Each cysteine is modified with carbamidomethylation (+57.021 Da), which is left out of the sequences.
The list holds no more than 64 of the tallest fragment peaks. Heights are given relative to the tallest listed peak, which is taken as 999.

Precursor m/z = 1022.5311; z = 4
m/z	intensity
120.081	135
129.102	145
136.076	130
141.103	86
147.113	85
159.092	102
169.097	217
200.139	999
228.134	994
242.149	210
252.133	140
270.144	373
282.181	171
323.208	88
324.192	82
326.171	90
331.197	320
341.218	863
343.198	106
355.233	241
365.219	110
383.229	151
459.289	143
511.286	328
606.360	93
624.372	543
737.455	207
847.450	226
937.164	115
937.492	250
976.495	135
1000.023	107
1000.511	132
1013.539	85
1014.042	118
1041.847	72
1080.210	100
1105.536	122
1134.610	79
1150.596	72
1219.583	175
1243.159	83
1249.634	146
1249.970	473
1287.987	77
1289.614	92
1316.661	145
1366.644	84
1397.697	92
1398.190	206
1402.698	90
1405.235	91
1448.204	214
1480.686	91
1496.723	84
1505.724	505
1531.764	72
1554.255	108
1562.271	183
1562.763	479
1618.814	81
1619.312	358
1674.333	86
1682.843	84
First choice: NLLPATLQLIDTYASFTRAYLLQNFNEEGTTEKPSK
Certainty: high, 90%
Mods: none
Precursor mass error: +0.1 ppm
Observed mass: 4086.095 Da
Residues whose order the peaks leave open: N1-L2, P4-L7, Y13-Q23, G29-E32, P34-S35
Marked peaks:
a2: 200.139
b2: 228.134
b3: 341.218
int PATLQL: 624.372
y26²⁺: 1505.724
y27²⁺ isotope: 1562.763
y33³⁺ isotope: 1249.970
int PAT: 270.144
int PATLQ: 511.286
y3: 331.197
int LQL: 355.233
y8: 847.450
int PA: 169.097
y25²⁺: 1448.204
int LQ: 242.149
y24²⁺ isotope: 1398.190
y27²⁺: 1562.271
y11: 1219.583
int LPA: 282.181
int LPAT: 383.229
y33³⁺: 1249.634
y1-H2O: 129.102
y4: 459.289
int PAT-H2O: 252.133
y9: 976.495
imm F: 120.081
imm Y: 136.076
y10: 1105.536
int TLQ: 343.198
y24²⁺: 1397.697
y13: 1480.686
y9³⁺: 326.171
b3-H2O: 323.208
int PA-CO: 141.103
y29-NH3²⁺: 1674.333
y1: 147.113
y12: 1366.644
y26-H2O²⁺: 1496.723
y29²⁺: 1682.843
b3-NH3: 324.192
y28²⁺: 1618.814
y27³⁺: 1041.847

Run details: Proteins were digested with trypsin. Mass spectrometer: Orbitrap Exploris 480. Fragmentation method: HCD.